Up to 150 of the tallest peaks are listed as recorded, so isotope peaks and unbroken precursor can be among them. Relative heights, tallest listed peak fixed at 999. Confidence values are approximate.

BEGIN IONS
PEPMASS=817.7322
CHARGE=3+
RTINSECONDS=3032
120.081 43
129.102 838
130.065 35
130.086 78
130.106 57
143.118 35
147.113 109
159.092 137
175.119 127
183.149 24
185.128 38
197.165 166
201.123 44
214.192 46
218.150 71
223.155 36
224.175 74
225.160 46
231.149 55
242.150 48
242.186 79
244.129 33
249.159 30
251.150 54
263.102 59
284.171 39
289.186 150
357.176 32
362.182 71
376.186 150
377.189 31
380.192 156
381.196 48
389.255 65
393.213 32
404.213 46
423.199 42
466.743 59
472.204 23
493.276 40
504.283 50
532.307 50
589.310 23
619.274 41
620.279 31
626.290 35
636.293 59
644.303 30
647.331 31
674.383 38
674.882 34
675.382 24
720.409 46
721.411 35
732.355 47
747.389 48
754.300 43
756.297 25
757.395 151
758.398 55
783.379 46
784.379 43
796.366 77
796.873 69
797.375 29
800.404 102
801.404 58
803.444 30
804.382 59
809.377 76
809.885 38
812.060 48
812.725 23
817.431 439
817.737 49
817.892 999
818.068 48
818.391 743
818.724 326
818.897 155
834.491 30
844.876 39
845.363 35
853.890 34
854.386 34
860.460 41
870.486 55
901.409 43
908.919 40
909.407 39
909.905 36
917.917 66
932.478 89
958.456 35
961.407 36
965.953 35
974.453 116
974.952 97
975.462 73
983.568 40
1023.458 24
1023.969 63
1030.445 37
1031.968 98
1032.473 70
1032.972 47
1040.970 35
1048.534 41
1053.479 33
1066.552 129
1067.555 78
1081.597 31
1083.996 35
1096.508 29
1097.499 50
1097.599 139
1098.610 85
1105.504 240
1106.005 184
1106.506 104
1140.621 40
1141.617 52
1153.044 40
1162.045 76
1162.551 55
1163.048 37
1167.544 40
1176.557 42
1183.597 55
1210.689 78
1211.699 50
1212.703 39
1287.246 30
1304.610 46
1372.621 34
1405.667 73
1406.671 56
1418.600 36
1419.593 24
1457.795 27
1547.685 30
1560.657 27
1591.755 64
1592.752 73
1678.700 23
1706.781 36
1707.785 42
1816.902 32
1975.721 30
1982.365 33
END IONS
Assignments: F immonium 120.08, y1-H2O 129.10, y1-NH3 130.09, y1-H2O 13C 130.11, y1 147.11, W immonium 159.09, y2-NH3 201.12, a2 214.19, y2 218.15, b2-H2O 224.18, b2-NH3 225.16, b2 242.19, b4-NH3^2 244.13, y3 289.19, int(DLQ) 357.18, int(IFD) 376.19, int(IFD) 13C 377.19, b3 389.26, y7-H2O^2 393.21, y4 404.21, y8^2 466.74, int(DLQD) 472.20, b4 504.28, y5 532.31, y11-NH3^2 644.30, y6 647.33, y13^2 796.37, y13^2 13C 796.87, y13^2 13C2 797.38, y7 803.44, precursor-NH3^3 812.06, precursor^3 817.74, precursor^3 13C 818.07, y14-H2O^2 844.88, y14-NH3^2 845.36, y14^2 853.89, y14^2 13C 854.39, b7 860.46, y15-H2O^2 908.92, y15-NH3^2 909.41, y15-NH3^2 13C 909.91, y15^2 917.92, y8 932.48, y16-NH3^2 965.95, y16^2 974.45, y16^2 13C 974.95, y16^2 13C2 975.46, y17-NH3^2 1023.46, y17^2 1031.97, y17^2 13C 1032.47, y17^2 13C2 1032.97, y18-H2O^2 1096.51, y18^2 1105.50, y18^2 13C 1106.01, y18^2 13C2 1106.51, b19^2 1153.04, y19^2 1162.05, y19^2 13C 1162.55, y19^2 13C2 1163.05, y10 1176.56, y11 1304.61, y12 1405.67, y12 13C 1406.67, y13 1591.76, y13 13C 1592.75, y14 1706.78, y14 13C 1707.79
Peptide: KIFDLQDWTQEDERDKDAAK
Match probability: 99%
Other contenders: none found
Mods: none
Theoretical neutral mass: 2450.1714 Da
Bonds covered: 18 of 19
Species: Homo sapiens
Order not fixed by the main ion series: E11-D12

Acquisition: Material from Homo sapiens was analysed. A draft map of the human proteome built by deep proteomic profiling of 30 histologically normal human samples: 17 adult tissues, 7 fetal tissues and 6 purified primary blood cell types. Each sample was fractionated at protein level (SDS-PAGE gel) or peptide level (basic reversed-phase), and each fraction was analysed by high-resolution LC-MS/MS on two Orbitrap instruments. Sample conditions: clinical group: histologically normal; time: fetal; material: ovary; extract: basic reversed-phase peptide fractionation; method: basic reversed-phase fractionation, LTQ Orbitrap Elite; fraction: 22. The peptides result from digestion with trypsin. Fragmented by HCD.